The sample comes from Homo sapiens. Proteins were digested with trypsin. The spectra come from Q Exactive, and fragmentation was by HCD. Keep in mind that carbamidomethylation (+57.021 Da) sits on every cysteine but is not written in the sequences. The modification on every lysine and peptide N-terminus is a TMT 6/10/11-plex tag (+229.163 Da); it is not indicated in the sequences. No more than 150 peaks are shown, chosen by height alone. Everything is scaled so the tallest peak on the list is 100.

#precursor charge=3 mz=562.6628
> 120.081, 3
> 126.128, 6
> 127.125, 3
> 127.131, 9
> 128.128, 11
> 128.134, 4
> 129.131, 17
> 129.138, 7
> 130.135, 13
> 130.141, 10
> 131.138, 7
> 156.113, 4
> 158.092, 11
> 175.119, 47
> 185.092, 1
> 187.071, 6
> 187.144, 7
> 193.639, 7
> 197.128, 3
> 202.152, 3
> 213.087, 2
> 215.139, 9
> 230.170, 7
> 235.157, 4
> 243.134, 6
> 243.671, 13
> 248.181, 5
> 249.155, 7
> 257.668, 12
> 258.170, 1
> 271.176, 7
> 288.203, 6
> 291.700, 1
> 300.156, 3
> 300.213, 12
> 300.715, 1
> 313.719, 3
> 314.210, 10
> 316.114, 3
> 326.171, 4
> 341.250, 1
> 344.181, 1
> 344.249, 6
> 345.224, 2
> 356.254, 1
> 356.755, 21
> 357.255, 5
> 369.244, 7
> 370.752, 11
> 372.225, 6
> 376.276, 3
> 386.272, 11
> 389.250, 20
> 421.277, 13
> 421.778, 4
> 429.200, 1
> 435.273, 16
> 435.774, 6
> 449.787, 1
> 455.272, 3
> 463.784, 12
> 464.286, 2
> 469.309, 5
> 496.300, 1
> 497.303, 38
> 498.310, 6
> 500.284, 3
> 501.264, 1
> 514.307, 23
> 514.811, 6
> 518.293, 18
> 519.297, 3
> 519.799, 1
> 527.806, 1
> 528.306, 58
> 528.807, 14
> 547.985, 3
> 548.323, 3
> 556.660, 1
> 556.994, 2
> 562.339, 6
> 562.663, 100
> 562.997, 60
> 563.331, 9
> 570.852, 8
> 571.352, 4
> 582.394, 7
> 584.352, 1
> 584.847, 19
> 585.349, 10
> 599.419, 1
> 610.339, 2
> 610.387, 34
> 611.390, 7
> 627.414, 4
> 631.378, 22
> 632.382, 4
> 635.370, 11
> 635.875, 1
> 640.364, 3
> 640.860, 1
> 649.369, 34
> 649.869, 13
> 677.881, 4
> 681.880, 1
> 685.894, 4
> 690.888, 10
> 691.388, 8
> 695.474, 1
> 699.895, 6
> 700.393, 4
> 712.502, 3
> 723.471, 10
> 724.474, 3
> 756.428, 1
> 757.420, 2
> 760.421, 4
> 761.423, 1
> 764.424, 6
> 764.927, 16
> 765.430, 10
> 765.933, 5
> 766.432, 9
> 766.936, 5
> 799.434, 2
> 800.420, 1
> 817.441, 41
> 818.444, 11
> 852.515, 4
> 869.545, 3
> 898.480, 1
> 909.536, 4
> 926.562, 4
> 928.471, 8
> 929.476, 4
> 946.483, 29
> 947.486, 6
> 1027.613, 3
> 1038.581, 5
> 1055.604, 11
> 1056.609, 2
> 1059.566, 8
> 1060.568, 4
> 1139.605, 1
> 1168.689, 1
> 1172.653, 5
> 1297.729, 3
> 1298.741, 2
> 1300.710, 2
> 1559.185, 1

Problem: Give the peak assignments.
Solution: 126.128 -> tag reporter | 127.125 -> tag reporter | 127.131 -> tag reporter | 128.128 -> tag reporter | 128.134 -> tag reporter | 129.131 -> tag reporter | 129.138 -> tag reporter | 130.135 -> tag reporter | 130.141 -> tag reporter | 131.138 -> tag reporter | 158.092 -> y1-NH3+ | 175.119 -> y1+ | 187.071 -> internal EG | 187.144 -> internal TL-CO | 193.639 -> b1++ | 197.128 -> internal TL-H2O | 215.139 -> internal TL | 230.170 -> tag ion | 243.134 -> internal LE | 249.155 -> b2-NH3++ | 257.668 -> b2++ | 258.170 -> b2++ iso1 | 271.176 -> y2-NH3+ | 288.203 -> y2+ | 300.156 -> internal LEG | 314.210 -> b3++ | 316.114 -> internal EGE | 326.171 -> internal LET-H2O | 344.181 -> internal LET | 370.752 -> b4++ | 372.225 -> y3-NH3+ | 386.272 -> b1+ | 389.250 -> y3+ | 429.200 -> internal LEGE | 435.273 -> b5++ | 435.774 -> b5++ iso1 | 455.272 -> b6-NH3++ | 463.784 -> b6++ | 464.286 -> b6++ iso1 | 497.303 -> b2-NH3+ | 498.310 -> b2-NH3+ iso1 | 500.284 -> y4-H2O+ | 501.264 -> y4-NH3+ | 518.293 -> y4+ | 519.297 -> y4+ iso1 | 528.306 -> b7++ | 528.807 -> b7++ iso1 | 556.660 -> parent-H2O+++ | 556.994 -> parent-H2O+++ iso1 | 562.663 -> parent+++ | 562.997 -> parent+++ iso1 | 563.331 -> parent+++ iso2 | 584.847 -> b8++ | 585.349 -> b8++ iso1 | 599.419 -> a3+ | 610.387 -> b3-NH3+ | 611.390 -> b3-NH3+ iso1 | 627.414 -> b3+ | 631.378 -> y5+ | 632.382 -> y5+ iso1 | 640.364 -> b9-H2O++ | 649.369 -> b9++ | 649.869 -> b9++ iso1 | 690.888 -> b10-H2O++ | 691.388 -> b10-H2O++ iso1 | 699.895 -> b10++ | 700.393 -> b10++ iso1 | 723.471 -> b4-NH3+ | 724.474 -> b4-NH3+ iso1 | 756.428 -> b11++ | 760.421 -> y6+ | 761.423 -> y6+ iso1 | 799.434 -> y7-H2O+ | 800.420 -> y7-NH3+ | 817.441 -> y7+ | 818.444 -> y7+ iso1 | 852.515 -> b5-NH3+ | 869.545 -> b5+ | 909.536 -> b6-NH3+ | 926.562 -> b6+ | 928.471 -> y8-H2O+ | 929.476 -> y8-H2O+ iso1 | 946.483 -> y8+ | 947.486 -> y8+ iso1 | 1027.613 -> a7+ | 1038.581 -> b7-NH3+ | 1055.604 -> b7+ | 1056.609 -> b7+ iso1 | 1059.566 -> y9+ | 1060.568 -> y9+ iso1 | 1168.689 -> b8+ | 1172.653 -> y10+ | 1297.729 -> b9+ | 1298.741 -> b9+ iso1 | 1300.710 -> y11+

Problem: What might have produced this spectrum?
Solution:
1. RQLLEGELETLR 0.99

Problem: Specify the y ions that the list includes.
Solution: y1, y2, y3, y4, y5, y6, y7, y8, y9, y10 and y11.

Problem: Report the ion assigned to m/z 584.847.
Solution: You are looking at b8++ at m/z 584.847, which corresponds to the first 8 residues (RQLLEGEL), charge 2+.